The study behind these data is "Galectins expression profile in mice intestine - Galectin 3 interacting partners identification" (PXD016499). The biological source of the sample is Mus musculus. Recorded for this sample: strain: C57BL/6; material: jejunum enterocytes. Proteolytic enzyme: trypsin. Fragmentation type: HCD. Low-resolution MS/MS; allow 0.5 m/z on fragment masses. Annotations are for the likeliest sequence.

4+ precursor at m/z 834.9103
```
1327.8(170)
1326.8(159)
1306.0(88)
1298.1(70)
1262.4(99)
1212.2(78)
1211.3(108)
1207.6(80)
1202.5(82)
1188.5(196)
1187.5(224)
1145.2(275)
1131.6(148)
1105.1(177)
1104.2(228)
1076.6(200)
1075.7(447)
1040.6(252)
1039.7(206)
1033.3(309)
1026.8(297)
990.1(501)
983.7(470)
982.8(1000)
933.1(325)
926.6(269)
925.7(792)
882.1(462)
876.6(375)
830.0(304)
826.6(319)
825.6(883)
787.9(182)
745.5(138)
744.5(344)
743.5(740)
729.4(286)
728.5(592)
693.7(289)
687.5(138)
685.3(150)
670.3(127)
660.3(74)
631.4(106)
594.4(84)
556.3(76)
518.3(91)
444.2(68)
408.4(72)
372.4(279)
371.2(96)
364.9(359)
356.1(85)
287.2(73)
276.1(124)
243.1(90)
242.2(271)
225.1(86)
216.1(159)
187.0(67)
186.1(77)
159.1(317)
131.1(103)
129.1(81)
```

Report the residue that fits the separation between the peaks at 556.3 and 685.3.
Between the peaks lies a gap of 129.0, matching glutamate (E), for which the residue mass is 129.0.

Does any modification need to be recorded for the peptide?
No.

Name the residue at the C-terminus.
Arginine (R)

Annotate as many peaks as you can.
159.1 [imm(W)]; 186.1 [b3^2+]; 225.1 [b2-17]; 242.2 [b2]; 276.1 [y2]; 364.9 [y6^2+]; 371.2 [b3]; 408.4 [y7^2+]; 518.3 [y4]; 556.3 [b5]; 594.4 [b10^2+]; 631.4 [y5]; 685.3 [b6]; 687.5 [b11^2+]; 728.5 [y6]; 729.4 [y6 isotope]; 787.9 [b13^2+ or y14-18^2+]; 825.6 [y15^2+]; 882.1 [y16^2+]; 925.7 [y17^2+]; 982.8 [y18^2+]; 1040.6 [b9]; 1075.7 [y19^2+]; 1187.5 [b10]; 1188.5 [b10 isotope]; 1207.6 [y10]; 1211.3 [b21^2+]; 1326.8 [y23^2+]

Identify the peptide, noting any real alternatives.
1. IQEGKEPEEFWNSLGGRGDYQTSPLLETR (confidence 99%)